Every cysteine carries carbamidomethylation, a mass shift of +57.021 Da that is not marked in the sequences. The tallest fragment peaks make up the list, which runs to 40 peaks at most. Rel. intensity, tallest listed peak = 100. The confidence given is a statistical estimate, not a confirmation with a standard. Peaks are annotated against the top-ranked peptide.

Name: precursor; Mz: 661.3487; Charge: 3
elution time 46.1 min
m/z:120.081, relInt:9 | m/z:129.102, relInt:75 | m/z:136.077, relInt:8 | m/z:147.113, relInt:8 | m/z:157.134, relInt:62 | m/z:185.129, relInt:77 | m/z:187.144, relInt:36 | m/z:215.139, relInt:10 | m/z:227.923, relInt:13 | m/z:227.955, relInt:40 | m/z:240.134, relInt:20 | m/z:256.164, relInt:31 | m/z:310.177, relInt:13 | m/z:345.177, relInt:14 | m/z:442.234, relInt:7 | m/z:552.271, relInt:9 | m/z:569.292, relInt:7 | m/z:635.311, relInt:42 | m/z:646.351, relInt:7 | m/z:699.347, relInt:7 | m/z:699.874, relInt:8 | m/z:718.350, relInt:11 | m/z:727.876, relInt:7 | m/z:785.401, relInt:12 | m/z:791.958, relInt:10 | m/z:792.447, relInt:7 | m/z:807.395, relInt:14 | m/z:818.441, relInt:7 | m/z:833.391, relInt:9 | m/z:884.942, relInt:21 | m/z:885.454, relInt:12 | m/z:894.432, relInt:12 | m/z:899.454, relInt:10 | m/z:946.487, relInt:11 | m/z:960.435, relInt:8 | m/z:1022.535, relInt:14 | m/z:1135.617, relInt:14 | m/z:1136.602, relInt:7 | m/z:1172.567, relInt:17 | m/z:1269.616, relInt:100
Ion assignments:
y1 147.113
y2 310.177
y5 718.350
y6 833.391
y9 1172.567
y10 1269.616
y10²⁺ 635.311
y11²⁺ 699.347
y13²⁺ 807.395
y15²⁺ 899.454
b2 185.129
b3 256.164
b13²⁺ 727.876
y1-H2O 129.102
b8-H2O 792.447
a2 157.134
internal-SEK 345.177
immonium F 120.081
immonium Y 136.077
Candidate: LAALSEKPPEIDW(kyn)AFYK, probability 85%
Modifications: oxidation to kynurenine on W13
Elemental formula: C94H140N20O27
Monoisotopic mass: 1981.0197 Da
Explained intensity: 65%
Bond coverage: 11 of 16
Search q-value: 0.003
Species: Heterocephalus glaber
Order not shown by the fragments: L1-A2, S5-E6, P9-I11, A14-F15

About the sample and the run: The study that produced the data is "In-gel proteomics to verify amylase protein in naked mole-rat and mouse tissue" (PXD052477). Species in the dataset: Mus musculus and Heterocephalus glaber. Recorded for this sample: extract: in-gel tryptic digest. The digestion used trypsin. Mass spectrometer: Orbitrap Exploris 480. Fragmentation method: HCD.